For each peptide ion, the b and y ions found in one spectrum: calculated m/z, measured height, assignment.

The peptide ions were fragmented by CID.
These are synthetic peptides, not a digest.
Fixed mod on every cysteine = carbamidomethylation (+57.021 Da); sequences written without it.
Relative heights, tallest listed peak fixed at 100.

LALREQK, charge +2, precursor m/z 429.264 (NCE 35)
583.356 = 100 [b5]
372.722 = 57 [y6++]
711.415 = 41 [b6]
673.399 = 38 [y5]
337.203 = 27 [y5++]
275.171 = 24 [y2]
185.128 = 16 [b2]
560.315 = 11 [y4]
744.436 = 11 [y6]
147.113 = 8 [y1]
454.314 = 8 [b4]
227.660 = 3 [b4++]
356.211 = 3 [b6++]
404.214 = 3 [y3]

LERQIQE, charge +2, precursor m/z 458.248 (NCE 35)
384.722 = 100 [b6++]
640.378 = 68 [b5]
768.436 = 61 [b6]
673.363 = 22 [y5]
276.119 = 21 [y2]
148.060 = 18 [y1]
243.134 = 13 [b2]
527.294 = 11 [b4]
320.692 = 6 [b5++]
399.235 = 6 [b3]
401.706 = 6 [y6++]
389.203 = 3 [y3]
802.405 = 3 [y6]
517.262 = 2 [y4]

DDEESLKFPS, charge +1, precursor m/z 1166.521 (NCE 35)
964.426 = 100 [b8]
689.262 = 13 [b6]
936.467 = 9 [y8]
817.357 = 7 [b7]
1061.479 = 6 [b9]
1051.494 = 5 [y9]
478.266 = 2 [y4]
576.178 = 2 [b5]
489.146 = 1 [b4]

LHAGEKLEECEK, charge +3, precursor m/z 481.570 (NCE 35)
596.779 = 100 [y10++]
251.150 = 19 [b2]
561.261 = 8 [y9++]
694.271 = 6 [y5]
665.309 = 5 [y11++]
322.187 = 4 [b3]
404.181 = 4 [y6++]
565.229 = 4 [y4]
807.355 = 3 [y6]
375.219 = 2 [b7++]
436.186 = 2 [y3]
508.251 = 2 [b5]
636.346 = 2 [b6]
648.798 = 2 [b11++]
468.229 = 1 [y7++]

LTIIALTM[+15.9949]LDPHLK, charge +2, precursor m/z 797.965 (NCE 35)
494.309 = 100 [y4]
1101.622 = 41 [b10]
970.503 = 31 [y8]
1083.587 = 28 [y9]
1154.624 = 26 [y10]
609.336 = 22 [y5]
722.420 = 16 [y6]
634.358 = 13 [y11++]
869.455 = 13 [y7]
986.595 = 13 [b9]
873.511 = 12 [b8]
625.428 = 10 [b6]
1448.818 = 10 [b13]
690.900 = 9 [y12++]
512.344 = 7 [b5]
260.197 = 6 [y2]
397.256 = 6 [y3]
1267.708 = 6 [y11]
1335.734 = 6 [b12]
668.371 = 4 [b12++]
726.476 = 4 [b7]
741.423 = 4 [y13++]
328.223 = 3 [b3]
441.307 = 3 [b4]
485.755 = 3 [y8++]
577.816 = 3 [y10++]
724.913 = 3 [b13++]
435.231 = 1 [y7++]

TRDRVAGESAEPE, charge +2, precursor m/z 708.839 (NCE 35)
586.786 = 100 [b11++]
699.390 = 31 [b6]
661.268 = 18 [y6]
1044.496 = 14 [y10]
635.313 = 12 [b12++]
443.230 = 11 [b8++]
373.183 = 8 [b3]
522.751 = 8 [y10++]
245.113 = 7 [y2]
628.353 = 5 [b5]
1159.523 = 5 [y11]
486.746 = 4 [b9++]
374.156 = 3 [y3]
529.284 = 3 [b4]
658.315 = 3 [y12++]
258.156 = 2 [b2]
532.225 = 2 [y5]
580.265 = 2 [y11++]
1043.523 = 2 [b10]
1172.565 = 2 [b11]
885.454 = 1 [b8]
888.395 = 1 [y9]